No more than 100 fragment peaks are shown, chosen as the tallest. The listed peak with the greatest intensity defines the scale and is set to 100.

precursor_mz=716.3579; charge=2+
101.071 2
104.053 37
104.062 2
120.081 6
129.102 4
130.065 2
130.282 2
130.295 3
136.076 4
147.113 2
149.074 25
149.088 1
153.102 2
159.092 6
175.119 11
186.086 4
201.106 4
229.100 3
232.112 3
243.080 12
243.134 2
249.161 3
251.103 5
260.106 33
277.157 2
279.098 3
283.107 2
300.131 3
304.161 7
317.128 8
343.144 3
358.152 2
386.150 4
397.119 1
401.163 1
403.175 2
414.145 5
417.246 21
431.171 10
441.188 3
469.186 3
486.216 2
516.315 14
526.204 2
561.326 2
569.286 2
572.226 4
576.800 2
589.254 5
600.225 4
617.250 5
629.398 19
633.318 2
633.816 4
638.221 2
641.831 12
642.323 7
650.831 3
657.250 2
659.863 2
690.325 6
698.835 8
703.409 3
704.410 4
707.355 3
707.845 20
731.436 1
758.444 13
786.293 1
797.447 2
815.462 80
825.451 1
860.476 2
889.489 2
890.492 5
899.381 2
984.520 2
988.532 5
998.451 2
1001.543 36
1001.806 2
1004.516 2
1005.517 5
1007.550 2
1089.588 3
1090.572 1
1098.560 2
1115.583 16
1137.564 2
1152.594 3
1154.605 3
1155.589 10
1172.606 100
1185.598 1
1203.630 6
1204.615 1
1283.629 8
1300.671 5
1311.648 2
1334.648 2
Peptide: MQGNWGELVLER [confident]
Matched intensity: 74% | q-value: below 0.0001 | From protein: RmuC-domain protein (Celly_0157, F0RGG7) | Measured neutral mass: 1430.701 Da | Order not shown by the fragments: none
Fragment matches: 175.12 y1; 304.16 y2; 417.25 y3; 516.32 y4; 629.40 y5; 758.44 y6; 815.46 y7; 1001.54 y8; 1115.58 y9; 1172.61 y10; 1300.67 y11; 650.83 y11^2; 260.11 b2; 317.13 b3; 431.17 b4; 617.25 b5; 797.45 y7-H2O; 984.52 y8-NH3; 1098.56 y9-NH3; 1154.61 y10-H2O; 1155.59 y10-NH3; 1283.63 y11-NH3; 641.83 y11-H2O^2; 642.32 y11-NH3^2; 243.08 b2-NH3; 414.15 b4-NH3; 600.23 b5-NH3; 657.25 b6-NH3; 786.29 b7-NH3; 232.11 a2; 403.18 a4; 589.25 a5; 707.36 prec-H2O^2; 707.85 prec-NH3^2; 186.09 int(QG); 243.13 int(EL); 300.13 int(QGN); 358.15 int(GNW); 101.07 immonium Q; 104.05 immonium M; 159.09 immonium W

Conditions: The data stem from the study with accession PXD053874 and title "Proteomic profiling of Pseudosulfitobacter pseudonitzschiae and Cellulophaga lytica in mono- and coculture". Organisms in this study: Cellulophaga lytica and Pseudosulfitobacter pseudonitzschiae. The sample: material: cells from agar colonies; medium: RMAR agar (1.2% agar). For digestion, trypsin was used. These are HCD spectra acquired on Orbitrap Exploris 480.